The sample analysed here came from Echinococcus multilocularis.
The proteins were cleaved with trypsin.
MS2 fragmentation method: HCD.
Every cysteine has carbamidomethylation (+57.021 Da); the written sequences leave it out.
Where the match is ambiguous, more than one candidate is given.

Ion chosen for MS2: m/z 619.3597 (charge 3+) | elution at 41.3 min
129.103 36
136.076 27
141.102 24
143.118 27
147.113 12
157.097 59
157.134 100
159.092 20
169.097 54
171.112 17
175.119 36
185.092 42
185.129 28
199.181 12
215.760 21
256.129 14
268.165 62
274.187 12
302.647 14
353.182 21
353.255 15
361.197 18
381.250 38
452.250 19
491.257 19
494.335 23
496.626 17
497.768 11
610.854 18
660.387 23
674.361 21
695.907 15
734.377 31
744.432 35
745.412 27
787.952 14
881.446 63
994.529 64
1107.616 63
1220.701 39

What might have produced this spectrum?
ALPSPAVIILFDKQTSR - near certain

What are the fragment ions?
141.102 int PA-CO; 143.118 int AV-CO; 157.097 int PS-CO; 157.134 a(2)+; 169.097 int PA; 171.112 int AV; 175.119 y(1)+; 185.092 int PS; 185.129 b(2)+; 256.129 int SPA; 268.165 int PAV; 353.182 int PSPA; 381.250 int PAVI; 452.250 int PSPAV; 491.257 y(4)+; 494.335 int PAVII; 497.768 y(8)++; 610.854 y(10)++; 660.387 y(11)++; 695.907 y(12)++; 734.377 y(6)+; 744.432 y(13)++; 787.952 y(14)++; 881.446 y(7)+; 994.529 y(8)+; 1107.616 y(9)+; 1220.701 y(10)+

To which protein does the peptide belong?
WD40 repeat and fyve domain containing protein (EmuJ_000727500, A0A068Y5A3), residues 67 to 83.

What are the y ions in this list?
y1, y4, y6, y7, y8, y9, y10, y11, y12, y13 and y14.